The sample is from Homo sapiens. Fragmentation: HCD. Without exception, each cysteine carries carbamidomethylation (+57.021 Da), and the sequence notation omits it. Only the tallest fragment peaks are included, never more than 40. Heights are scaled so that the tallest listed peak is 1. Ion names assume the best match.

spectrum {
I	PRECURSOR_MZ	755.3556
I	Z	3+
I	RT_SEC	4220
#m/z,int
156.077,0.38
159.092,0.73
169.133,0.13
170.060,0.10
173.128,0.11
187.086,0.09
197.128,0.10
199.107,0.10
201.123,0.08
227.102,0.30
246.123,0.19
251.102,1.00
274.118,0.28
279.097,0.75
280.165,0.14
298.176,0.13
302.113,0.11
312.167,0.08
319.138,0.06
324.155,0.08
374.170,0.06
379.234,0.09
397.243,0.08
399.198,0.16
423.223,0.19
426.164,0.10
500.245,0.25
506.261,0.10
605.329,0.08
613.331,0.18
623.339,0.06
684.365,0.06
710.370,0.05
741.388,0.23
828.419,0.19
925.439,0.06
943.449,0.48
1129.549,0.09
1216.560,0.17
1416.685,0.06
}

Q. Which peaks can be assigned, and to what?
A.
156.077,y(1)
159.092,immonium W
169.133,internal-PV-CO
173.128,internal-VT-CO
197.128,internal-PV
199.107,internal-PE-CO
201.123,internal-VT
227.102,internal-PE
246.123,internal-SW-CO
251.102,a(2)
274.118,internal-SW
279.097,b(2)
280.165,internal-PVT-H2O
298.176,internal-PVT
302.113,internal-WN(deam)
312.167,y(3)
324.155,internal-PEP
374.170,internal-FPE
397.243,internal-PVTV
399.198,y(4)
423.223,internal-PEPV
426.164,b(3)
500.245,y(5)
613.331,y(6)
623.339,internal-PEPVTV
684.365,y(7)
741.388,y(8)
828.419,y(9)
925.439,y(10)-H2O
943.449,y(10)
1216.560,y(12)
1416.685,y(14)

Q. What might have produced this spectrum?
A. DYFPEPVTVSWN(deam)SGALTSGVH - firm

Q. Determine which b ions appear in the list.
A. b2 and b3.

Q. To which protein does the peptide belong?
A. Immunoglobulin gamma-1 heavy chain (P0DOX5), residues 150 to 170 (not unique: other genes encoding it, 4).

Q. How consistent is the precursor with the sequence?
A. With a calculated m/z of 755.3551, the error comes to +0.7 ppm.

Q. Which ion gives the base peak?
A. m/z 251.102 is identified as a(2), representing the first 2 residues (DY), charge 1+, minus CO.